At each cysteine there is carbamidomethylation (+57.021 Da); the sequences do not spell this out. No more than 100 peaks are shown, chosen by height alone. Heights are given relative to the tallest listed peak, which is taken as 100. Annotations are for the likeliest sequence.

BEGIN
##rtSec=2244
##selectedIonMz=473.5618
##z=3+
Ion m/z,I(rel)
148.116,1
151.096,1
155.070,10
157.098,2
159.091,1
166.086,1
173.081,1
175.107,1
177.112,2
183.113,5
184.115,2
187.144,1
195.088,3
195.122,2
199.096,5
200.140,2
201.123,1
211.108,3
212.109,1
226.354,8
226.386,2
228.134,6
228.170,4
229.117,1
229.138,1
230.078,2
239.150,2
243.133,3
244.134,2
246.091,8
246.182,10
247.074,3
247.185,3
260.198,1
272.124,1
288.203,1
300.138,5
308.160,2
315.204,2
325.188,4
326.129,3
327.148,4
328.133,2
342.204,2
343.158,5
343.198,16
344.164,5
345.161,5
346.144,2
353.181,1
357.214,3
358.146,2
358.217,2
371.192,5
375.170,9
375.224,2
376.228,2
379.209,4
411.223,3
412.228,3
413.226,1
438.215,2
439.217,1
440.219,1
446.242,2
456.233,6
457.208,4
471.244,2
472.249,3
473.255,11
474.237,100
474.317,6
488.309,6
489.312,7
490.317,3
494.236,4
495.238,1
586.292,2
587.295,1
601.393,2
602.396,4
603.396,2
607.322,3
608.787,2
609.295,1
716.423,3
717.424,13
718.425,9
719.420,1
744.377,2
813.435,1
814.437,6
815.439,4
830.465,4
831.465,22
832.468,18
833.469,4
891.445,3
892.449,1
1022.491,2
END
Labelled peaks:
379.209: y3 +FGR
494.236: y4 +D
607.322: y5 +I
744.377: y6 +H
891.445: y7 +F
1022.491: y8 +M
608.787: y10^2+ +GH
199.096: b4^2+
175.107: a2
495.238: y4 isotope
609.295: y10^2+ isotope
892.449: y7 isotope
Peptide: TTGHMFHIDFGR
Conf.: very likely, 90%
Lower-ranked matches: none
Precursor error: +5.3 ppm; Matched intensity: 6%; Cleavages seen: 7 of 11; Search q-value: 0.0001; Source protein: Phosphatidylinositol 4-phosphate 3-kinase C2 domain-containing subunit beta (PIK3C2B, O00750); Species: Homo sapiens; Order not fixed by the main ion series: G3-H4, F10-R12

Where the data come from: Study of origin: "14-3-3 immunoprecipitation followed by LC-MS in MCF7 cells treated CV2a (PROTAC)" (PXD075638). This one is from Homo sapiens. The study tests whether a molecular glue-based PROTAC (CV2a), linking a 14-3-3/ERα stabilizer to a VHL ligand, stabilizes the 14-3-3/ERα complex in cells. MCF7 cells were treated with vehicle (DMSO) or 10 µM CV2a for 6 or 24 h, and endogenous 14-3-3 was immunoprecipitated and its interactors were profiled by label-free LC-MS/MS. Experimental condition: strain: MCF7; material: cells; extract: pan-14-3-3 immunoprecipitation. The proteins had been digested by trypsin. The instrument was Orbitrap Exploris 480, and the fragmentation method was HCD.